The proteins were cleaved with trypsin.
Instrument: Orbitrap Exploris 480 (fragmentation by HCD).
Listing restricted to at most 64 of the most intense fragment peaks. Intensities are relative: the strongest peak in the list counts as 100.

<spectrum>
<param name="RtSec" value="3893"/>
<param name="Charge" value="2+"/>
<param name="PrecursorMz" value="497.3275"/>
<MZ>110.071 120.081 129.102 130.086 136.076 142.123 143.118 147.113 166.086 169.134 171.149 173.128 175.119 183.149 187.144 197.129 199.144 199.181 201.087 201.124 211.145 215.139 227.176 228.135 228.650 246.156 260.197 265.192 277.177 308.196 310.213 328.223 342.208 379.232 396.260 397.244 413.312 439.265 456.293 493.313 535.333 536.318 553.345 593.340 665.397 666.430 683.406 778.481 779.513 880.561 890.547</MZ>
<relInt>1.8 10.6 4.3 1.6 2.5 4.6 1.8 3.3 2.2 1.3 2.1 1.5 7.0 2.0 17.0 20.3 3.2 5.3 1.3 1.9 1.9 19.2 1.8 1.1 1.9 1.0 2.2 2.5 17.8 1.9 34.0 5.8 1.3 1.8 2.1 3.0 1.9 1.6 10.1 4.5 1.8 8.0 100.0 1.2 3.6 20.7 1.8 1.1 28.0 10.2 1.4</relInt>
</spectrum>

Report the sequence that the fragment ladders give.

Precursor neutral mass is 992.640 Da (m/z 497.3275, charge state 2+).

y series, C-terminal end first, starting from the mass of water plus a proton (19.018):
y1 175.119: +156.101 = R
y2 246.156: +71.037 = A
y4 456.293: +210.137 = a gap that fits L/I + P (order open)
y5 553.345: +97.052 = P
y6 666.430: +113.085 = L/I
y7 779.513: +113.083 = L/I
y8 880.561: +101.048 = T
Remainder from the last y ion to MH+: 113.09 = L/I

Reading the b ions from the N-terminus, with a proton (1.007) as the start:
b2 215.139: +214.132 = a gap that fits L/I + T (order open)
b3 328.223: +113.084 = L/I

Result: LTLLP<210.137>AR, incomplete where a mass is shown. Each L may be isoleucine.

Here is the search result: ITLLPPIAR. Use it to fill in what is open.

210.137 = PI (calculated 210.137)
Whole peptide: calculated 992.638 Da, measured 992.640.

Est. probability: 0.99
Assigned peaks: 175.12 -> y1 | 246.16 -> y2 | 456.29 -> y4 | 228.65 -> y4++ | 553.35 -> y5 | 277.18 -> y5++ | 666.43 -> y6 | 779.51 -> y7 | 880.56 -> y8 | 215.14 -> b2 | 328.22 -> b3 | 439.27 -> y4-NH3 | 536.32 -> y5-NH3 | 197.13 -> b2-H2O | 310.21 -> b3-H2O | 187.14 -> a2 | 183.15 -> internal LP-CO | 199.18 -> internal LL-CO | 211.15 -> internal LP | 227.18 -> internal LL | 308.20 -> internal LPP | 379.23 -> internal PPIA